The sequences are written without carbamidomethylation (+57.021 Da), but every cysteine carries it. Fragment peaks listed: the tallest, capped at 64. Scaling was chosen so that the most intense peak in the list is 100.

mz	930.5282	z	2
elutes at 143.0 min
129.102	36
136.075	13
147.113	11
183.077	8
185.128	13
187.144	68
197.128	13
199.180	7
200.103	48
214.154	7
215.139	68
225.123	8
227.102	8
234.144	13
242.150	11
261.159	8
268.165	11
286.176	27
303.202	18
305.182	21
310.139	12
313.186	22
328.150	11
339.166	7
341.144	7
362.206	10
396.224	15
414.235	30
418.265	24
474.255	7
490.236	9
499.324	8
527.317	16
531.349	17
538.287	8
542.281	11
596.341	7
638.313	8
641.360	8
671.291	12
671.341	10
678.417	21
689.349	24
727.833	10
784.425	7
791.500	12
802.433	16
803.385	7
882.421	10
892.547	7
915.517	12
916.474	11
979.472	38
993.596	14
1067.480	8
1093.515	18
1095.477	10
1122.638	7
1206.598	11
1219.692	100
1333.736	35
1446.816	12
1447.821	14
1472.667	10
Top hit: TLAQLNPETTLFIIASK 99%
Modifications: none | Elemental formula: C85H142N20O26 | Bond coverage: 15 of 16 | Source protein: Glucose-6-phosphate isomerase (GPI, A0A671TJT3) | Residues: 218-234 | Protein's organism: Sparus aurata | Neutral mass: 1859.042 Da | Order not fixed by the main ion series: T1-L2
Explained peaks: {"y11": 1219.692, "b2": 215.139, "a2": 187.144, "internal AQ": 200.103, "y1-18": 129.102, "y12": 1333.736, "b4": 414.235, "b3": 286.176, "internal PETTLF": 689.349, "y4": 418.265, "internal LAQ": 313.186, "y3": 305.182, "y6": 678.417, "y5": 531.349, "b5": 527.317, "b4-18": 396.224, "y13 13C": 1447.821, "y9": 993.596, "internal LA": 185.128, "y2": 234.144, "b2-18": 197.128, "y13": 1446.816, "internal PET-18": 310.139, "y7": 791.500, "internal PET": 328.150, "internal QL": 242.150, "y1": 147.113, "internal PETTL": 542.281, "b3-18": 268.165, "internal TLF": 362.206, "b6": 641.360, "internal PE": 227.102, "internal LF": 261.159, "a5": 499.324, "internal NPE": 341.144, "y8": 892.547, "internal QL-28": 214.154, "y10": 1122.638}

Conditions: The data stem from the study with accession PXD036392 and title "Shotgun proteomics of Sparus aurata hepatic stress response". Origin (species): Sparus aurata. The sample: material: liver; trial: overcrowding; time: 54 days. Digestion enzyme: trypsin. The experiment used Q Exactive as its mass spectrometer.